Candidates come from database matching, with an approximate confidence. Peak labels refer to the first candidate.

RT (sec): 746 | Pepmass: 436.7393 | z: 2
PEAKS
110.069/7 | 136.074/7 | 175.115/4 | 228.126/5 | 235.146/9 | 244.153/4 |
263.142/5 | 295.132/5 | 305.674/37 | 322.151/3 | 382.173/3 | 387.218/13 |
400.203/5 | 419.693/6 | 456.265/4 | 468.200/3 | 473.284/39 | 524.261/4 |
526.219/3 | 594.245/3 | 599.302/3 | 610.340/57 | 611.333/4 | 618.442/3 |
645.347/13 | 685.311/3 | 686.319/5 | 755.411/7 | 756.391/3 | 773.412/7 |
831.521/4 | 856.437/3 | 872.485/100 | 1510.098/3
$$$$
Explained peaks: 473.284 y4; 610.340 y5; 305.674 y5 2+; 773.412 y6; 263.142 b2; 400.203 b3; 456.265 y4-NH3; 756.391 y6-NH3; 235.146 a2; 110.069 imm(H); 136.074 imm(Y)
Hits:
  VYHGQLR	fairly high, 95%
Modifications: none | Formula: C39H61N13O10 | Monoisotopic mass: 871.4664 Da | Mass error: -2.7 ppm | Explained intensity: 47% | Backbone bonds with an ion: 3 of 6 | From protein: Cubilin (Cubn, Q9JLB4) | Residues: 233-239 | Organism: Mus musculus | Measured neutral mass: 871.464 Da | Order taken from the database: G4-R7

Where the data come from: The sample derives from Mus musculus. Protein digestion was performed with trypsin. Spectra from TripleTOF 5600.